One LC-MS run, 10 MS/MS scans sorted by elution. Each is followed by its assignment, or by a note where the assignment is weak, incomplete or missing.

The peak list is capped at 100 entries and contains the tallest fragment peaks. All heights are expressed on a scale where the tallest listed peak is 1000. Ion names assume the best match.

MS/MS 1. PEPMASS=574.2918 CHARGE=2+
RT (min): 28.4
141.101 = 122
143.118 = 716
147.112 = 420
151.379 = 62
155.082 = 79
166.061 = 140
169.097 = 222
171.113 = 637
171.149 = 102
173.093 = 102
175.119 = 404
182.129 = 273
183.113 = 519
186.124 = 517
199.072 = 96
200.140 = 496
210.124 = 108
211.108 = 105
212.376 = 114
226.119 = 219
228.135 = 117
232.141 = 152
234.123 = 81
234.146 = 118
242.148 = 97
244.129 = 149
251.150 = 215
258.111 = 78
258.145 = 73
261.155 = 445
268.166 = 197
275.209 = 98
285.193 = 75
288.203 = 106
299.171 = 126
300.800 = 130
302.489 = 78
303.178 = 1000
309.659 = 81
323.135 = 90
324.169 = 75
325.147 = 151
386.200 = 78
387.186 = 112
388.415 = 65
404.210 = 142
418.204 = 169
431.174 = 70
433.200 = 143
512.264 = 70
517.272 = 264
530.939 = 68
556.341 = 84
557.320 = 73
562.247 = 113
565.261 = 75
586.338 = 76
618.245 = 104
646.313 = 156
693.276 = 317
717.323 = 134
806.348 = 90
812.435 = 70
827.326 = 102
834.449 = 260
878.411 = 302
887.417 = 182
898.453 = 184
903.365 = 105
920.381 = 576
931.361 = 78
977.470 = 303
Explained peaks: 147.112 = y1 +K, 261.155 = y2 +N, 433.200 = y4 +GD, 562.247 = y5 +E, 693.276 = y6 +M, 878.411 = y7 +K[+57.0215], 977.470 = y8 +V, 171.113 = b2 +AV, 586.338 = b5 +VK[+57.0215]M, 887.417 = b8 +EGD, 244.129 = y2-NH3, 143.118 = a2
Match: AVVK[+57.0215]MEGDNK 75%

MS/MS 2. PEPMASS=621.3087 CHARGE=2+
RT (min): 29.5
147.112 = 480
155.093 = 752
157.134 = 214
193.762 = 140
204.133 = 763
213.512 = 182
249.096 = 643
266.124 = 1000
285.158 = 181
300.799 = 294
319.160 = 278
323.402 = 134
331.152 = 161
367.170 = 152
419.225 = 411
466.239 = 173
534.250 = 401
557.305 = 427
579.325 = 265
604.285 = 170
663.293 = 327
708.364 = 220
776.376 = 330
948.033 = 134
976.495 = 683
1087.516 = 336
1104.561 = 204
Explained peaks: 147.112 = y1 +K, 204.133 = y2 +G, 319.160 = y3 +N[+0.9840], 534.250 = y5 +NT, 663.293 = y6 +E, 776.376 = y7 +L, 976.495 = y9 +TV, 1104.561 = y10 +Q, 266.124 = b2 +HQ, 367.170 = b3 +T, 466.239 = b4 +V, 579.325 = b5 +L, 708.364 = b6 +E, 1087.516 = y10-NH3, 249.096 = b2-NH3
Match: HQTVLENTN[+0.9840]GK 90% / HQTVLEN[+0.9840]TNGK 5%
Same sequence; the site is what is uncertain.
Mods: deamidation on N9 | Precursor error: -1.6 ppm | Share of listed intensity explained: 66%

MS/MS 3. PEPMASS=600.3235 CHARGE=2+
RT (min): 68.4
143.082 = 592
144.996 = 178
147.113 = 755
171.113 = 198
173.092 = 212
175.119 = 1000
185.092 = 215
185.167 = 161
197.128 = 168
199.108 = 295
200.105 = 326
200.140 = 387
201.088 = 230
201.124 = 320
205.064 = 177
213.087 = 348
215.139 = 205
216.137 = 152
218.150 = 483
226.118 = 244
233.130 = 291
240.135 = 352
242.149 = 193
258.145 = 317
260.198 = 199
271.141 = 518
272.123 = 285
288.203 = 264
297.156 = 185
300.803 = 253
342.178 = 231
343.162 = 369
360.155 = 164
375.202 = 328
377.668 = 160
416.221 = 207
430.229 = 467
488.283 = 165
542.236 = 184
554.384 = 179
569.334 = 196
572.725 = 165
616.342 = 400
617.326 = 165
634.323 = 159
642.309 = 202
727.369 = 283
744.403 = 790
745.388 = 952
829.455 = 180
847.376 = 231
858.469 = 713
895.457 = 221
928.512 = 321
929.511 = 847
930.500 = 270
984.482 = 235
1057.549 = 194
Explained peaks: 175.119 = y1 +R, 375.202 = y3 +AE, 488.283 = y4 +L, 616.342 = y5 +Q, 745.388 = y6 +Q[+0.9840], 858.469 = y7 +I, 929.511 = y8 +A, 143.082 = b2 +AA, 271.141 = b3 +Q, 342.178 = b4 +A, 727.369 = y6-H2O
Match: AAQAIQ[+0.9840]QLAER 75% / AAQAIQQ[+0.9840]LAER 20%
Same sequence; the site is what is uncertain.

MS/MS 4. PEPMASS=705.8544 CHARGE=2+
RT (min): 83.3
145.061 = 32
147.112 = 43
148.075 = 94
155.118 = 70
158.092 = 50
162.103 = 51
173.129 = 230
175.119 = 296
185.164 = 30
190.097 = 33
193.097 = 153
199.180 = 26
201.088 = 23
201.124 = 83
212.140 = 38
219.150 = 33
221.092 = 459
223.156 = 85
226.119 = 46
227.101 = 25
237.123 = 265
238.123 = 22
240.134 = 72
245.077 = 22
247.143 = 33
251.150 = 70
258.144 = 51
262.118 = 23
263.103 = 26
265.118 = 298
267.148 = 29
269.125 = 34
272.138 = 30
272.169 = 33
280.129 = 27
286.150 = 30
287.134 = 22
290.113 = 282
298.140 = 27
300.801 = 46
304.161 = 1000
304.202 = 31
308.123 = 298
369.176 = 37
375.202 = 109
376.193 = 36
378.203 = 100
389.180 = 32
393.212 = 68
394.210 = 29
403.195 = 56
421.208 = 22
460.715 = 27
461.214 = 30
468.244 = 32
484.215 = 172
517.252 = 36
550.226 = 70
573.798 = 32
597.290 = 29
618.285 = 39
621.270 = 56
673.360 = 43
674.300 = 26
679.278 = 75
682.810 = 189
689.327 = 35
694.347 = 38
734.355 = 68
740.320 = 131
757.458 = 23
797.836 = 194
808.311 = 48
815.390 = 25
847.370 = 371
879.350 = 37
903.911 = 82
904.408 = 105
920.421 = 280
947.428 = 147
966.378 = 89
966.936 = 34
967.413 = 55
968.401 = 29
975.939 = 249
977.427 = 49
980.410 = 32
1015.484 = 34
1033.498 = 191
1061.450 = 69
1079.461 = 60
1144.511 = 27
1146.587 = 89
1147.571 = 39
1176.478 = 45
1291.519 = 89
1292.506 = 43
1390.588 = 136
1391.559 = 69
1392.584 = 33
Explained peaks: 175.119 = y1 +R, 272.138 = y2 +D[-18.0106], 484.215 = y4 +PD, 621.270 = y5 +H, 734.355 = y6 +L, 920.421 = y8 +GE, 460.715 = y8++, 1033.498 = y9 +I, 517.252 = y9++, 1146.587 = y10 +I, 573.798 = y10++, 265.118 = b2 +TY, 378.203 = b3 +I, 158.092 = y1-NH3, 1015.484 = y9-H2O, 237.123 = a2, 461.214 = y8++ isotope
Match: TYIIGELHPDD[-18.0106]R 60% / TYIIGELHPD[-18.0106]DR 30%
Same sequence; the site is what is uncertain.

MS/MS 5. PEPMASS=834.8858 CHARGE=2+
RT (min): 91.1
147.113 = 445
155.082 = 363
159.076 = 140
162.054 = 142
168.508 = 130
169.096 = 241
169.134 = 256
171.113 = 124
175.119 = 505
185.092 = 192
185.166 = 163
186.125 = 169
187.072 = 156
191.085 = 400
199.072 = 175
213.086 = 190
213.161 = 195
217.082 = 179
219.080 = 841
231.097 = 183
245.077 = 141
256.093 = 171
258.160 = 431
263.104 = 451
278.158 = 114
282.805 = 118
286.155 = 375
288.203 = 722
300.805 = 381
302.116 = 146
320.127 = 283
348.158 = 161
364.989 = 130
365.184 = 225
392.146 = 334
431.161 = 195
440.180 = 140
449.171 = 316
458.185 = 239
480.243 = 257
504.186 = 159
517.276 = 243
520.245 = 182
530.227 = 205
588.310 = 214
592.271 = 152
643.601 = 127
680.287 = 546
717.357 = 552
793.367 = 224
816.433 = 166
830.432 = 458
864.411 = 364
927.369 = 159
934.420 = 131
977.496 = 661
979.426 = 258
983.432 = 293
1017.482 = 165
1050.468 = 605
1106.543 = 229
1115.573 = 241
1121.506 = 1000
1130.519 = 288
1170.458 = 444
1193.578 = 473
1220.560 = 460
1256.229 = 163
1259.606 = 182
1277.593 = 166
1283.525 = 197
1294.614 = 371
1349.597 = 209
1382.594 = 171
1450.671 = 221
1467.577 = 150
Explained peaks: 175.119 = y1 +R, 288.203 = y2 +I, 517.276 = y5 +GGD, 588.310 = y6 +A, 717.357 = y7 +E, 830.432 = y8 +I, 977.496 = y9 +F, 1106.543 = y10 +E, 1193.578 = y11 +S, 1294.614 = y12 +T, 217.082 = b2 +DT, 480.243 = y9-H2O++, 1277.593 = y12-NH3, 199.072 = b2-H2O, 256.093 = b3-H2O, 458.185 = b5-H2O, 934.420 = b9-H2O
Match: DTGTTSEFIEAGGDIR 99%
Mods: none | Precursor error: -4.1 ppm | Share of listed intensity explained: 27%

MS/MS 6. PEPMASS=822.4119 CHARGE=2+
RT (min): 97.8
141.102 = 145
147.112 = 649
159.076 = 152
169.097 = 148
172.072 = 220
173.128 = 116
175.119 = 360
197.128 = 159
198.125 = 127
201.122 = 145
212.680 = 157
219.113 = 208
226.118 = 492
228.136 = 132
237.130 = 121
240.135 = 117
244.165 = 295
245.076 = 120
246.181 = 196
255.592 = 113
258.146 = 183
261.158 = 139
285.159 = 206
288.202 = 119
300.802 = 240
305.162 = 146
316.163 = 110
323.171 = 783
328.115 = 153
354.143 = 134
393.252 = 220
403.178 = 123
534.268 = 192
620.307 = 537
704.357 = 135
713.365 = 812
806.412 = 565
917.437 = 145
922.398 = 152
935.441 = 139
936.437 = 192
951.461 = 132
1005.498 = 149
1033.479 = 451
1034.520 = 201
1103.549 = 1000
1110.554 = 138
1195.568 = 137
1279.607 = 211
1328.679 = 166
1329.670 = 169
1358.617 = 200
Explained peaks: 147.112 = y1 +K, 246.181 = y2 +V, 393.252 = y3 +F, 806.412 = y6 +PW[+15.9949]N, 1103.549 = y9 +PAE, 1328.679 = y11 +PQ, 713.365 = y12++ +P, 219.113 = b2 +FA, 316.163 = b3 +P, 704.357 = y12-H2O++, 917.437 = b9-H2O, 323.171 = PPQ internal, 620.307 = PPQPAE internal
Match: FAPPQPAEPW[+15.9949]NFVK 60% / FAPPQPAEP[+15.9949]WNFVK 10%
Same sequence; the site is what is uncertain.

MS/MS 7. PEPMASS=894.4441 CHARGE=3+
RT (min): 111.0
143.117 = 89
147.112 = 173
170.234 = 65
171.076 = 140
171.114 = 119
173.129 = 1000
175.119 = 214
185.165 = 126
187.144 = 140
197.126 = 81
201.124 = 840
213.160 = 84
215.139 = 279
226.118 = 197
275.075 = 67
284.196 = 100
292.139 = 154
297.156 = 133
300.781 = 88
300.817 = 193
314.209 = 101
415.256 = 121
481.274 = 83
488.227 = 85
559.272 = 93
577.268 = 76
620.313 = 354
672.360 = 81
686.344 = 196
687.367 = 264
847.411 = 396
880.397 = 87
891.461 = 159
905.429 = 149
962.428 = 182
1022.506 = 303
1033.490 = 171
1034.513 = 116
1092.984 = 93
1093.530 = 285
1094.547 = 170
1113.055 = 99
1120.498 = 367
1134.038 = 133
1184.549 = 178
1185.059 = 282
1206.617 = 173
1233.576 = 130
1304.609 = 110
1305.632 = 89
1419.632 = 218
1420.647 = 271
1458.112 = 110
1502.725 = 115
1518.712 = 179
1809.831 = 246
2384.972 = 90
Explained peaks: 175.119 = y1 +R, 687.367 = y6, 847.411 = y7 +C[+57.0215], 962.428 = y8 +D, 1033.490 = y9 +A, 1120.498 = y10 +S, 1233.576 = y11 +I, 1304.609 = y12 +A, 1419.632 = y13 +D, 1518.712 = y14 +V, 1809.831 = y16 +PH[+57.0215], 905.429 = y16++, 1134.038 = y21++, 1184.549 = y22++ +T, 201.124 = b2 +SI, 314.209 = b3 +I, 415.256 = b4 +T, 173.129 = a2, 187.144 = IT-CO internal, 197.126 = IT-H2O internal, 215.139 = IT internal, 292.139 = PH[+57.0215] internal, 577.268 = PH[+57.0215]VDA internal, 1185.059 = y22++ isotope
Match: SIITSDALAPH[+57.0215]VDAISADC[+57.0215]PSLQSR 75%

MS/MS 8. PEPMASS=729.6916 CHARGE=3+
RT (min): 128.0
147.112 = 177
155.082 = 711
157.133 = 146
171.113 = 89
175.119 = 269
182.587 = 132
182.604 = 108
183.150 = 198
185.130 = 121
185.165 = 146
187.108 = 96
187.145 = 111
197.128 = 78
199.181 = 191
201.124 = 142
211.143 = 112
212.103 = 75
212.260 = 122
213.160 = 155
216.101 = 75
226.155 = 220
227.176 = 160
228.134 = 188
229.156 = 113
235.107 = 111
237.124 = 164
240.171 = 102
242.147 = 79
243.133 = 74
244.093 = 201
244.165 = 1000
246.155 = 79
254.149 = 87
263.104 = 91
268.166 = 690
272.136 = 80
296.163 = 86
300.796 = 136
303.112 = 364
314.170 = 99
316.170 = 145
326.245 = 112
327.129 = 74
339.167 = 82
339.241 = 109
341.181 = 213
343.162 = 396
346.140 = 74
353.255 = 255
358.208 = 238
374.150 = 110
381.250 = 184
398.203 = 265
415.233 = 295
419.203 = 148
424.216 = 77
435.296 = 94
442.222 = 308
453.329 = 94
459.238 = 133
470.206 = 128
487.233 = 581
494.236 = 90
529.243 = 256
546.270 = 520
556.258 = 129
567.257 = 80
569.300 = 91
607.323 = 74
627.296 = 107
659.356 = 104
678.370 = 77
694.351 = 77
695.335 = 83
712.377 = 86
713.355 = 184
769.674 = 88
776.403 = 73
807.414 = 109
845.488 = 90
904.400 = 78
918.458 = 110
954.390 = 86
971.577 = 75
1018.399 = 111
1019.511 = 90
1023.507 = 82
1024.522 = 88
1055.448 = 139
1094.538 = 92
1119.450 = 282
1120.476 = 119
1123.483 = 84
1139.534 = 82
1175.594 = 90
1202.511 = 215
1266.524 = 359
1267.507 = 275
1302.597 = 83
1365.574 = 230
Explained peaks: 175.119 = y1 +R, 272.136 = y2 +D[-18.0106], 419.203 = y3 +F, 556.258 = y4 +H, 627.296 = y5 +A, 1018.399 = y8 +DEM[+15.9949], 1119.450 = y9 +T, 1266.524 = y10 +F, 1365.574 = y11 +V, 155.082 = b2 +GP, 268.166 = b3 +L, 381.250 = b4 +L, 1055.448 = y9-CH4SO, 240.171 = a3, 353.255 = a4, 314.170 = DVV internal, 326.245 = LLV internal, 343.162 = VQD internal
Match: GPLLVQDVVFTDEM[+15.9949]AHFD[-18.0106]R 90%
Mods: oxidation on M14 and dehydration on D18 | Precursor error: +2.9 ppm | Share of listed intensity explained: 27%

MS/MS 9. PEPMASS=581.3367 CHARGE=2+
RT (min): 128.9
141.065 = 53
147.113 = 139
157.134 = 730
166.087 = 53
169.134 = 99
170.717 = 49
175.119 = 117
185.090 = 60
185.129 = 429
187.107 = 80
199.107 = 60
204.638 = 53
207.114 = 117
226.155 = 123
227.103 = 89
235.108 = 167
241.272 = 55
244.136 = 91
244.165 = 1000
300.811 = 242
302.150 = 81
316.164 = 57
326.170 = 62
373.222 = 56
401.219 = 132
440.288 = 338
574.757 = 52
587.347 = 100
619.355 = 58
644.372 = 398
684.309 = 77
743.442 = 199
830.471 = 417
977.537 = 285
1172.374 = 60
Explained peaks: 147.113 = y1 +K, 244.165 = y2 +P, 440.288 = y4 +PV, 587.347 = y5 +F, 644.372 = y6 +G, 743.442 = y7 +V, 830.471 = y8 +S, 977.537 = y9 +F, 185.129 = b2 +AL, 226.155 = y2-H2O, 401.219 = b4-H2O, 157.134 = a2, 187.107 = SV internal, 207.114 = FS-CO internal, 235.108 = FS internal, 302.150 = GFP internal
Match: ALFSVGFPVPK 99%
Mods: none | Precursor error: -0.5 ppm | Share of listed intensity explained: 77%

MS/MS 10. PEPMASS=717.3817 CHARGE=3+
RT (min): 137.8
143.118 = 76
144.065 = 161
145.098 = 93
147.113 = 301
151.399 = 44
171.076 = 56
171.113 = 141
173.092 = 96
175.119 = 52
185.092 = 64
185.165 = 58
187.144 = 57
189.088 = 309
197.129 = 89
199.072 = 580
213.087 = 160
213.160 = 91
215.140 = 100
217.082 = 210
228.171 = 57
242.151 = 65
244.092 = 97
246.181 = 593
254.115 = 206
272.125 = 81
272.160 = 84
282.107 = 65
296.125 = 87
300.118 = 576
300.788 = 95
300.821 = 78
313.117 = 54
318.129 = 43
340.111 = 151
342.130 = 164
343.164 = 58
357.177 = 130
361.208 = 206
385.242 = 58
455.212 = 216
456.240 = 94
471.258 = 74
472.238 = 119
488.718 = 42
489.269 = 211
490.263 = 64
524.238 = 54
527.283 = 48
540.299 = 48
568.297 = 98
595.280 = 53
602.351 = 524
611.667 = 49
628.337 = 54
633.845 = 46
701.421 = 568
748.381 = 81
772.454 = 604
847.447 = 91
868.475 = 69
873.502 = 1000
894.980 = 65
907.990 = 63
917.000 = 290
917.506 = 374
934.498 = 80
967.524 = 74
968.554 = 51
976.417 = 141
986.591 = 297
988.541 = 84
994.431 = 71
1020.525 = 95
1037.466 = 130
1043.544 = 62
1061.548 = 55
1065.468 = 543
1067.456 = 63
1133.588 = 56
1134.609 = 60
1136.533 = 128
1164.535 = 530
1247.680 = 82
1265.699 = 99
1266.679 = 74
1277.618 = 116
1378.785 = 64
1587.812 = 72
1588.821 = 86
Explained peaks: none made
Match: no reliable match

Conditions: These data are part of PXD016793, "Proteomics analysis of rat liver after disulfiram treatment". Sampled organism(s): Rattus norvegicus. The sample: strain: Sprague-Dawley; material: liver; treatment: none (standard diet alone); dose: 0 mg/kg body weight; medium: standard diet; time: 12 weeks. The digestion used trypsin. Mass spectrometer Q Exactive, fragmentation HCD.